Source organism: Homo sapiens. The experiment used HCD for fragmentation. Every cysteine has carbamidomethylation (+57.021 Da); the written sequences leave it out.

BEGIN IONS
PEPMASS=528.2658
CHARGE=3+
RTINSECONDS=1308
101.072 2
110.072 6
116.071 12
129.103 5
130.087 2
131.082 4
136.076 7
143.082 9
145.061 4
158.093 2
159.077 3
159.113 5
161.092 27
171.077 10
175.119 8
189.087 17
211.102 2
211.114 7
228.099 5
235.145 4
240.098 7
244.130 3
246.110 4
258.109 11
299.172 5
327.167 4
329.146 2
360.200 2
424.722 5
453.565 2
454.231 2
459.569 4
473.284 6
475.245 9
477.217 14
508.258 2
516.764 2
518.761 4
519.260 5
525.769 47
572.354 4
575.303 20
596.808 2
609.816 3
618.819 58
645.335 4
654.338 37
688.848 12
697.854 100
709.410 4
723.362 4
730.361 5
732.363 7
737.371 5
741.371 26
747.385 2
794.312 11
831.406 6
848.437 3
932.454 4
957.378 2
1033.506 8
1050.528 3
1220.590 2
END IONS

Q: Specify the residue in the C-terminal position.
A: Arginine [R].

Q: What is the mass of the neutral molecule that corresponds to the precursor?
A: 1581.776 Da, calculated as (m/z − 1.00728) × 3.

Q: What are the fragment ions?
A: 131.082 int(SA-CO), 145.061 int(SG), 158.093 y1-NH3, 159.077 int(SA), 161.092 a2, 171.077 b2-H2O, 175.119 y1, 189.087 b2, 228.099 int(SSA-H2O), 246.110 int(SSA), 258.109 b3-H2O, 329.146 b4-H2O, 424.722 y8++, 475.245 y9++, 516.764 y10-H2O++, 525.769 y10++, 575.303 y11++, 609.816 y12-H2O++, 618.819 y12++, 645.335 y13-H2O++, 654.338 y13++, 688.848 y14-H2O++, 697.854 y14++, 730.361 y7-NH3, 732.363 y15-H2O++, 741.371 y15++, 747.385 y7, 831.406 y8-NH3, 848.437 y8, 932.454 y9-NH3, 1033.506 y10-NH3, 1050.528 y10

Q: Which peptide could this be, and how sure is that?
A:
#1 TSSASVTTTSNASGRR 0.99

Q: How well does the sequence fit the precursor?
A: The deviation from the calculated m/z of 528.2642 is +3.1 ppm.

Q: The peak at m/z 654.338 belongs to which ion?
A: It is y13++ at m/z 654.338: the last 13 residues (ASVTTTSNASGRR), charge 2+.

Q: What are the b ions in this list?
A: b2.